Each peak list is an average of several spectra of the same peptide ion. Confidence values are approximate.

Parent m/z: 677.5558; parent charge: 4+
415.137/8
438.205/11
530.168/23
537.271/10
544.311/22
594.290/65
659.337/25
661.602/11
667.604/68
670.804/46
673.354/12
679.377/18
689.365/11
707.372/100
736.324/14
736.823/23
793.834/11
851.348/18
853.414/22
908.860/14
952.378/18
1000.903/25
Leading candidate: AHGTAVGLPSDDDMGN[+0.9840]SEVGHN[+0.9840]ALGAGR
Posterior probability: 0.90
Other contenders: n/a
Modifications: deamidation on N16 and deamidation on N22; Protein: 2,3-bisphosphoglycerate-independent phosphoglycerate mutase (P30792); Protein's organism: Zea mays
Explained peaks: 544.311 = y6, 659.337 = y7, 853.414 = y9, 670.804 = y14^2, 736.324 = y15^2, 793.834 = y16^2, 851.348 = y17^2, 908.860 = y18^2, 952.378 = y19^2, 1000.903 = y20^2, 667.604 = y20^3, 438.205 = b5, 537.271 = b6, 594.290 = b7, 707.372 = b8, 689.365 = b8-18, 679.377 = a8, 415.137 = int(PSDD), 530.168 = int(PSDDD), 736.823 = y15^2 M+1

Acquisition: Sample from Zea mays. The method of fragmentation was CID.